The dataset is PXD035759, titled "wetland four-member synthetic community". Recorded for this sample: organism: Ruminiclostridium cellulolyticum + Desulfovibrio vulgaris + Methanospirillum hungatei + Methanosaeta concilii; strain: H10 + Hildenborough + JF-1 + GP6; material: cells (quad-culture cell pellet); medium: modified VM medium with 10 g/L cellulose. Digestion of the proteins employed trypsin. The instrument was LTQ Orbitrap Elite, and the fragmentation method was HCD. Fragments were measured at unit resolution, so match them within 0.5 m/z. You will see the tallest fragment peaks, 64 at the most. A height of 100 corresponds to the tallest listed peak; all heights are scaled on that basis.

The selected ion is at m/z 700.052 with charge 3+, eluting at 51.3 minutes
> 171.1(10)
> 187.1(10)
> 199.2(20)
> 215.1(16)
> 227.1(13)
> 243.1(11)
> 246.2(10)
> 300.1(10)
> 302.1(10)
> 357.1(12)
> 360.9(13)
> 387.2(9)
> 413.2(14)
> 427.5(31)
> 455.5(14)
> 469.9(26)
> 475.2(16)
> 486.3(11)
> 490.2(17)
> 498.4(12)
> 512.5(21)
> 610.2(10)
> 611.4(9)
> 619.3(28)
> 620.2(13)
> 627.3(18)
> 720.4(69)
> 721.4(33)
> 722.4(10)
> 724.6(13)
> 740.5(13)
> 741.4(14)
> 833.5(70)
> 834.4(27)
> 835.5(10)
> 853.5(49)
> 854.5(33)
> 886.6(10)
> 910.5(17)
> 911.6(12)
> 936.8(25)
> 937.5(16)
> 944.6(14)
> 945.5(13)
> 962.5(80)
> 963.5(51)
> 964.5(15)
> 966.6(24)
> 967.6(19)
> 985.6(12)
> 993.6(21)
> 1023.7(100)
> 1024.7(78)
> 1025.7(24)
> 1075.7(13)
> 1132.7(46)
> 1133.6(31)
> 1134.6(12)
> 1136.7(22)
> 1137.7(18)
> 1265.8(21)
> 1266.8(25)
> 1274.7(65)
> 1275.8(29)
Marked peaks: 246.2 = y2; 490.2 = y4; 619.3 = y5; 720.4 = y6; 360.9 = y6^2; 833.5 = y7; 962.5 = y8; 1075.7 = y9; 1132.7 = y10; 936.8 = y16^2; 227.1 = b2; 724.6 = b6; 853.5 = b7; 427.5 = b7^2; 966.6 = b8; 1023.7 = b9; 512.5 = b9^2; 1136.7 = b10; 1265.8 = b11; 740.5 = b13^2; 199.2 = a2; 620.2 = y5 M+1; 721.4 = y6 M+1; 834.4 = y7 M+1; 854.5 = b7 M+1; 963.5 = y8 M+1; 967.6 = b8 M+1; 1024.7 = b9 M+1; 1133.6 = y10 M+1; 1137.7 = b10 M+1
Proposed sequence: IINRLNELGIEITEDEVK
Estimated confidence: 99%
Formula: C91H156N24O32 | Calculated mass: 2097.1317 Da | Matched intensity: 65% | Backbone bonds with an ion: 11 of 17 | Protein: PHP domain protein (Ccel_0818, B8I8G3) | Residues: 107-124 | Measured neutral mass: 2097.134 Da | Order not shown by the fragments: N3-N6, D15-E16, V17-K18